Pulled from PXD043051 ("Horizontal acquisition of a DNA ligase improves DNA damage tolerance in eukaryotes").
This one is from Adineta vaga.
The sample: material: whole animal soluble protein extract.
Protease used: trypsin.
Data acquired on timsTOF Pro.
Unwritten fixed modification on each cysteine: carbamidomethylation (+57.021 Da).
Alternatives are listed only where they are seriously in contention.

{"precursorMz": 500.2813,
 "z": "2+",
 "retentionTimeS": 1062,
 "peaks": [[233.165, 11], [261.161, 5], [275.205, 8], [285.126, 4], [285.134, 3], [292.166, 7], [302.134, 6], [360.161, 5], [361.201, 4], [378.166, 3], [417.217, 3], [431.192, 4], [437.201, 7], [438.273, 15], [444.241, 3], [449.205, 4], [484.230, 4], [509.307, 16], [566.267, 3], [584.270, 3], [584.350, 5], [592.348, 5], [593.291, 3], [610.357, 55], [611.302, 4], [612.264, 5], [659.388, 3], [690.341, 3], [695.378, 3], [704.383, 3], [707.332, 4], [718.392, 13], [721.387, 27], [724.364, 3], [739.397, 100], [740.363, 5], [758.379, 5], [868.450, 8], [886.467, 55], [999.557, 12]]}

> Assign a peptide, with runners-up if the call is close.
1. LFETAYKK 0.99

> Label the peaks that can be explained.
275.205	y(2)
438.273	y(3)
509.307	y(4)
610.357	y(5)
739.397	y(6)
886.467	y(7)
261.161	b(2)
592.348	y(5)-H2O
721.387	y(6)-H2O
361.201	y(6)-H2O++
868.450	y(7)-H2O
707.332	b(6)-H2O
233.165	a(2)
999.557	parent
292.166	internal YK
302.134	internal ETA
378.166	internal FET
449.205	internal FETA

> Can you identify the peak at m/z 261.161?
The signal at m/z 261.161 is annotated b(2): the first 2 residues (LF), charge 1+.

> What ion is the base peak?
The signal at m/z 739.397 corresponds to y(6), namely the last 6 residues (ETAYKK), charge 1+.